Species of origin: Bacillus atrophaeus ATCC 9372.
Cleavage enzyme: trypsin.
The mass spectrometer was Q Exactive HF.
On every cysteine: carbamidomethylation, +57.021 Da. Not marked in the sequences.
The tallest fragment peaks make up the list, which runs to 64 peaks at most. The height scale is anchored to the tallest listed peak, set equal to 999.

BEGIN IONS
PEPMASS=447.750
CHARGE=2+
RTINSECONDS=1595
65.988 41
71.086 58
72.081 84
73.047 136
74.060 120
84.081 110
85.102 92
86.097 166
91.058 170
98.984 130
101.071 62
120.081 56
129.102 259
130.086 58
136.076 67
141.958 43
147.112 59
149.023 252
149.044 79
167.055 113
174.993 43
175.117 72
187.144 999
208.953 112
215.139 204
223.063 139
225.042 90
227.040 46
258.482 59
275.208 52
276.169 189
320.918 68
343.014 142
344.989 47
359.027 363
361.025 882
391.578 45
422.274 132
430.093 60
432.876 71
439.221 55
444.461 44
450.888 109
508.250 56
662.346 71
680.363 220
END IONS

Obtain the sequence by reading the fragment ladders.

A precursor at m/z 447.750 with charge 2+ means a neutral mass of 893.485 Da.

y ions in order from the C-terminus, measured from water plus a proton (19.018):
y1 147.112: +128.094 = K
y2 275.208: +128.096 = K
y3 422.274: +147.066 = F
y5 680.363: +258.089 = a gap consistent with E + E
Taking the last y ion from MH+ leaves 214.13 = possibly L/I + T

From these steps alone: [214.13][258.089]FKK.

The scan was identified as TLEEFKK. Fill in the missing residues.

214.13 Da is TL, whose residues add up to 214.132.
258.089 Da is EE, whose residues add up to 258.085.
Peptide mass: 893.486 Da (calculated).

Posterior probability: 98%
Fragment ions: 187.144 a2 | 129.102 y1-H2O | 680.363 y5 | 215.139 b2 | 86.097 Imm-L/I | 422.274 y3 | 74.060 a1 | 84.081 Imm-K-NH3 | 662.346 y5-H2O | 147.112 y1 | 130.086 y1-NH3 | 120.081 Imm-F | 275.208 y2